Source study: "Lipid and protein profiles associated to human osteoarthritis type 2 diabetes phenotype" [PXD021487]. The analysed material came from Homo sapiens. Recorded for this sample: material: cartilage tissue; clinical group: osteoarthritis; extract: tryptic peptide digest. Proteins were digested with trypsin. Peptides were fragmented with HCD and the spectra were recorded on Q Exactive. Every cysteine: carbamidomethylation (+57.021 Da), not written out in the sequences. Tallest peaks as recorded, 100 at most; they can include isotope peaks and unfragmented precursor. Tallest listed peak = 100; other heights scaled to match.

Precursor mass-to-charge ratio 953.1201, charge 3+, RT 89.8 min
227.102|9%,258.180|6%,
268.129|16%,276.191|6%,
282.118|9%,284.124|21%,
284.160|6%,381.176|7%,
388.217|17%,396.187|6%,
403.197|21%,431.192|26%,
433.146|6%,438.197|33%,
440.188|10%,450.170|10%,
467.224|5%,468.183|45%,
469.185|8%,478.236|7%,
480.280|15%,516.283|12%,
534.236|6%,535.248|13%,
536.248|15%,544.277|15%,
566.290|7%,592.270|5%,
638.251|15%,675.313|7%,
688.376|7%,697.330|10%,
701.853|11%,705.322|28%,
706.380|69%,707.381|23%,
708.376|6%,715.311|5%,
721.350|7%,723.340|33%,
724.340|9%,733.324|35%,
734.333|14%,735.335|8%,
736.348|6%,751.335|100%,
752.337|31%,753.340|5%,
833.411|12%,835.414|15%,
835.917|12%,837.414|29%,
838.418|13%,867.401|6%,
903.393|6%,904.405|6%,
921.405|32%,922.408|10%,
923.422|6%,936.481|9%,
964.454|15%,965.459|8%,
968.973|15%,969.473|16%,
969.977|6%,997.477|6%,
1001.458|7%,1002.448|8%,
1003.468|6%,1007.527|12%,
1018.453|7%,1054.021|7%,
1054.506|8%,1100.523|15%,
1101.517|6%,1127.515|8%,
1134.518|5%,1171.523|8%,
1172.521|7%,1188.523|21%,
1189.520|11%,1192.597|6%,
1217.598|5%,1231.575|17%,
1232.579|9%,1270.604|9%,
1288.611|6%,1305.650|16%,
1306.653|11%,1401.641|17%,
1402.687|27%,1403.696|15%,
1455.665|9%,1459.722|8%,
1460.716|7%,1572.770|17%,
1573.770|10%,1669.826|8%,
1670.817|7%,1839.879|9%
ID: unidentified
Measured neutral mass: 2856.338 Da